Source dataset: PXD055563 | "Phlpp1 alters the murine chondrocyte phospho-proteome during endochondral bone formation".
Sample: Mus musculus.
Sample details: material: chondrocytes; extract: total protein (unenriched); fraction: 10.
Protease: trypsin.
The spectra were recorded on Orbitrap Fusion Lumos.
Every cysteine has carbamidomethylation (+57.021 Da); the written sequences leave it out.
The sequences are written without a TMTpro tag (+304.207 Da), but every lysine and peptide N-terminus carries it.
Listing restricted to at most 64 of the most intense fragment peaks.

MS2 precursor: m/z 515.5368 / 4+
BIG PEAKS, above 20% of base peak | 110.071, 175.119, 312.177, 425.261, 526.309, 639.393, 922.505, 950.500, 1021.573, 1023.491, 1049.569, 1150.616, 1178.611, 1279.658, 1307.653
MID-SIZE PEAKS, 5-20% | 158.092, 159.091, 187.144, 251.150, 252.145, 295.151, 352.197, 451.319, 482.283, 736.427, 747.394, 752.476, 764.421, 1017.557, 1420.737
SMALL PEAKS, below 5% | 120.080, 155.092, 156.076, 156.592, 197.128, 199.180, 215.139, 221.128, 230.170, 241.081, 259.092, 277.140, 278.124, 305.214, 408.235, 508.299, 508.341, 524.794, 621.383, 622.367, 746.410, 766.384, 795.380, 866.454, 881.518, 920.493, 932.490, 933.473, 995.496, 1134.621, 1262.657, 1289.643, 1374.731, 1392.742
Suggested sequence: RESSWVEELLTLHR - near certain, 99%
Formula: C85[13C]7H148N24[15N]2O27 | Share of listed intensity explained: 89% | Taxon: Mus musculus | Precursor neutral mass: 2058.118 Da | Order not fixed by the main ion series: R1-S4
Matched peaks:
| m/z | ion |
|---|---|
| 110.071 | immonium H |
| 156.592 | y2++ |
| 158.092 | y1-NH3 |
| 159.091 | immonium W |
| 175.119 | y1 |
| 187.144 | internal LT-CO |
| 197.128 | internal LT-H2O |
| 215.139 | internal LT |
| 241.081 | internal EE-H2O |
| 251.150 | internal LH |
| 259.092 | internal EE |
| 295.151 | y2-NH3 |
| 305.214 | whole tag |
| 312.177 | y2 |
| 352.197 | internal TLH |
| 408.235 | y3-NH3 |
| 425.261 | y3 |
| 508.299 | y4-H2O |
| 526.309 | y4 |
| 621.383 | y5-H2O |
| 622.367 | y5-NH3 |
| 639.393 | y5 |
| 736.427 | a4 |
| 746.410 | b4-H2O |
| 747.394 | b4-NH3 |
| 752.476 | y6 |
| 764.421 | b4 |
| 881.518 | y7 |
| 922.505 | a5 |
| 932.490 | b5-H2O |
| 933.473 | b5-NH3 |
| 950.500 | b5 |
| 1021.573 | a6 |
| 1049.569 | b6 |
| 1150.616 | a7 |
| 1178.611 | b7 |
| 1279.658 | a8 |
| 1289.643 | b8-H2O |
| 1307.653 | b8 |
| 1392.742 | a9 |
| 1420.737 | b9 |